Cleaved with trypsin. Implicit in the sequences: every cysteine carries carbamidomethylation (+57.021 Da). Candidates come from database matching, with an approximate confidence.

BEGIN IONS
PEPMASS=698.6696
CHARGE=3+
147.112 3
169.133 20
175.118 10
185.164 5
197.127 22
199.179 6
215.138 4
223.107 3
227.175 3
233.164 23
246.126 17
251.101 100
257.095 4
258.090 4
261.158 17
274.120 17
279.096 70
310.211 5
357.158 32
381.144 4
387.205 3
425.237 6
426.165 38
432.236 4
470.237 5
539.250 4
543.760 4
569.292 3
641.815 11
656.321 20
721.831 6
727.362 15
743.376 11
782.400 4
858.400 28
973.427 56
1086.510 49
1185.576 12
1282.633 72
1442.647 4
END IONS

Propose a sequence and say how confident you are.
{"DYFIICPVIDMASHWAR": 0.99}

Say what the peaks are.
  251.101 a2
  1282.633 y11
  279.096 b2
  973.427 y8
  1086.510 y9
  426.165 b3
  357.158 internal CPV
  858.400 y7
  233.164 internal FI-CO
  197.127 internal PV
  169.133 internal PV-CO
  656.321 y5
  274.120 internal IC
  246.126 internal IC-CO
  261.158 internal FI
  727.362 y6
  1185.576 y10
  641.815 y11++
  175.118 y1
  721.831 y12++
  199.179 internal II-CO
  425.237 internal PVID
  310.211 internal PVI
  258.090 internal CP
  432.236 y3
  543.760 y9++
  539.250 b4
  1442.647 y12
  387.205 internal IIC
  227.175 internal II
  569.292 y4

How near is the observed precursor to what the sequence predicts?
Taking 698.6694 as the calculated m/z, the error equals +0.3 ppm.

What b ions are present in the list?
b2, b3 and b4.

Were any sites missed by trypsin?
Count: 0.

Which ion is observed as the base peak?
The ion observed at m/z 251.101 is a2. It represents the first 2 residues (DY), charge 1+, minus CO.